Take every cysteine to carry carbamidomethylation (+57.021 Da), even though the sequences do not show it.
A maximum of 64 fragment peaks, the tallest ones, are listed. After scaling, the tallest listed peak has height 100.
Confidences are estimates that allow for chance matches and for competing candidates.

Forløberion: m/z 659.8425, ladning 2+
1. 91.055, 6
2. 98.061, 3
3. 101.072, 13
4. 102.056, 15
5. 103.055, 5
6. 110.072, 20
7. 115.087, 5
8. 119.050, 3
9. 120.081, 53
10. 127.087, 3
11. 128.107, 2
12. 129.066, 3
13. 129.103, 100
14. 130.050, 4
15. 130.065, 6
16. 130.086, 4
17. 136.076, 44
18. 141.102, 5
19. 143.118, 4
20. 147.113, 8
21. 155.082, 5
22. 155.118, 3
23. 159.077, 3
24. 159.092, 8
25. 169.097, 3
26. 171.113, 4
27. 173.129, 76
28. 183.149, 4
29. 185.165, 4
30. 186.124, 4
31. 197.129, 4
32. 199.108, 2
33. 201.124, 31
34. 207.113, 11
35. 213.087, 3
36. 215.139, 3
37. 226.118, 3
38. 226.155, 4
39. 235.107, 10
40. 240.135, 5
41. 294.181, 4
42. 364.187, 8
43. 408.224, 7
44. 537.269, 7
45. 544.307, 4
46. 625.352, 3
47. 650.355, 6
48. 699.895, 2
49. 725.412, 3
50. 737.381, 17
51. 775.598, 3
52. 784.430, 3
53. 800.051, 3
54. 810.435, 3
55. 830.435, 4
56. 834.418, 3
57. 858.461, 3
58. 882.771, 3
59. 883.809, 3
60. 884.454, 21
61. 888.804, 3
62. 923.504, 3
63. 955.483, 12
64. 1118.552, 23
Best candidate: TVYAFSIENFK [99%]
Formula: C63H91N13O18 | Monoisotopic mass: 1317.6605 Da | Explained intensity: 71% | Bonds covered: 9 of 10 | Protein's organism: Homo sapiens | Precursor neutral mass: 1317.670 Da | Stretches of unproven order: T1-V2
What each peak is:
  102.056 E immonium
  120.081 F immonium
  129.103 y1-18
  130.086 y1-17
  136.076 Y immonium
  147.113 y1
  173.129 a2
  201.124 b2
  207.113 int(YA-28)
  235.107 int(YA)
  294.181 y2
  364.187 b3
  408.224 y3
  537.269 y4
  650.355 y5
  737.381 y6
  884.454 y7
  955.483 y8
  1118.552 y9

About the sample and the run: In terms of species, the sample is from Homo sapiens. Conditions of this sample: material: glioblastoma cell line cells. For these spectra the fragmentation method was HCD.